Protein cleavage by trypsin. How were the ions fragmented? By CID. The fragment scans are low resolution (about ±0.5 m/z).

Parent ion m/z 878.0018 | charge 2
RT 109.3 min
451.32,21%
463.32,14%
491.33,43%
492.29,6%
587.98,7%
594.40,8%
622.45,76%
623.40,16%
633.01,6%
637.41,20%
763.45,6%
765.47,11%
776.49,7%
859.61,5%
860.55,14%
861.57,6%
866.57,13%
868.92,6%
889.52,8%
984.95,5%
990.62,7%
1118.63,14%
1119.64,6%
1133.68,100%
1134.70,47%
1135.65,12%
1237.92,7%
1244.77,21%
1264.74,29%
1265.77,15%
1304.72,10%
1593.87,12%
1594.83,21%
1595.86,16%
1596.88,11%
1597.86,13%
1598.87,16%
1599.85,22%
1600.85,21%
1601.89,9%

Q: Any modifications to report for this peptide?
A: Yes. Modification(s): a TMTpro tag on the N-terminus and a TMTpro tag on K9.

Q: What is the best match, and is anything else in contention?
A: [+304.2071]-WMPGITQWK[+304.2071] (prob. 0.99)

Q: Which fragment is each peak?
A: {"y7": 1133.68, "b2": 622.45, "y7+i": 1134.70, "b1": 491.33, "y8": 1264.74, "y1": 451.32, "y2": 637.41, "b2+i": 623.40, "y8+i": 1265.77, "b7": 1118.63, "a1": 463.32, "y4": 866.57, "y3": 765.47, "b8": 1304.72, "b5": 889.52, "a2": 594.40, "b6": 990.62, "b4": 776.49, "b1+i": 492.29, "y8(2+)": 633.01, "b7+i": 1119.64, "precursor-H2O(2+)": 868.92}

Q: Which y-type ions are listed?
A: y1, y2, y3, y4, y7 and y8.

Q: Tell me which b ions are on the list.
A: b1, b2, b4, b5, b6, b7 and b8.

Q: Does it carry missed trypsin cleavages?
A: No missed cleavages.

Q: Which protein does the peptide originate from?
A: RNA cytosine C(5)-methyltransferase NSUN2 (NSUN2, Q08J23), residues 357 to 365.